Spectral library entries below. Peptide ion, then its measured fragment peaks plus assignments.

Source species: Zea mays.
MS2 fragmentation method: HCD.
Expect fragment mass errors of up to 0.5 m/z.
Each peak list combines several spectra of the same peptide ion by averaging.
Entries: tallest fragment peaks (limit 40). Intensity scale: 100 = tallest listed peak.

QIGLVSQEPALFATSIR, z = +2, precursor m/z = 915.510
129.48	9	?
175.21	10	y(1)
196.18	10	?
197.19	12	?
199.26	12	?
214.24	26	a(2)
227.25	26	?
242.23	14	b(2)
281.22	11	b(3)-H2O
299.25	18	b(3)
326.26	11	?
366.37	10	?
367.31	25	?
394.32	14	b(4)-H2O
395.27	26	b(4)-NH3
412.37	14	b(4)
494.43	11	b(5)-NH3
547.45	13	y(5)
671.62	15	?
694.52	15	y(6)
753.19	11	?
906.86	36	precursor-H2O^2
907.61	9	?
975.66	100	y(9)
976.66	54	y(9) 13C
977.65	11	?
1104.71	31	y(10)
1105.71	19	y(10) 13C
1232.72	23	y(11)
1233.77	13	y(11) 13C
1277.75	23	?
1278.74	14	?
1319.80	82	y(12)
1320.78	63	y(12) 13C
1321.82	19	?
1341.78	12	?
1418.88	31	y(13)
1419.89	27	y(13) 13C
1588.98	16	y(15)
1589.98	17	y(15) 13C
Probability: 0.99

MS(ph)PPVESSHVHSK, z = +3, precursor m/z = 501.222
264.12	34	?
441.28	20	?
470.25	46	y(4)
610.29	12	?
637.19	41	y(12)-H3PO4^2
694.42	21	y(6)
736.35	25	?
781.51	34	y(7)
874.47	11	?
910.49	59	y(8)
1010.59	25	?
1106.66	100	y(10)
1107.64	50	y(10) 13C
Probability: 0.99